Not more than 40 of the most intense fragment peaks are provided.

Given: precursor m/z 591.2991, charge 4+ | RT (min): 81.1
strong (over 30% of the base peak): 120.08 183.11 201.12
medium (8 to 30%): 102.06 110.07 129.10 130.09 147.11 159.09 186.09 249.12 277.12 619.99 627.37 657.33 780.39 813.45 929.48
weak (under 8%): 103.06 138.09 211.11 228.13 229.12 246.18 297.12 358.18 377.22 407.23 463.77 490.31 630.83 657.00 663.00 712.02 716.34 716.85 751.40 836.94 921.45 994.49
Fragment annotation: 120.08 imm. F, 201.12 a2, 277.12 int(FE), 249.12 int(FE-28), 129.10 y1-18, 619.99 y15^3, 147.11 y1, 159.09 imm. W, 627.37 y5, 813.45 y6, 130.09 y1-17, 102.06 a1, 929.48 y15^2, 110.07 imm. H, 780.39 y12^2, 186.09 int(AN), 490.31 y4, 663.00 y16^3, 229.12 b2, 712.02 y17^3, 211.11 b2-18, 246.18 y2, 377.22 y3, 836.94 y13^2, 228.13 int(NL), 716.85 y11^2 M+1, 358.18 b3-18, 463.77 y7^2, 716.34 y11^2, 407.23 y6^2
Best candidate: EVFEANLKTEC[Carbamidomethyl]DLWHLMVK - 0.99
Modifications: carbamidomethylation on C11
Chemical formula: C106H164N26O31S2
Theoretical neutral mass: 2361.1497 Da
Bonds covered: 13 of 18
Protein: DENN domain-containing protein 3 (DENND3, A2RUS2)
Location: 791-809
Species: Homo sapiens
Measured neutral mass: 2361.167 Da

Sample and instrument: The sample was obtained from Homo sapiens. Sample details: extract: whole proteome; method: triplex SILAC (light/medium/heavy), basic reversed-phase fractionation, Q Exactive; silac mix: light DMSO, medium lenalidomide 1 uM, heavy lenalidomide 10 uM; fraction: 15. Proteins were subjected to digestion with trypsin. Fragmentation type: HCD.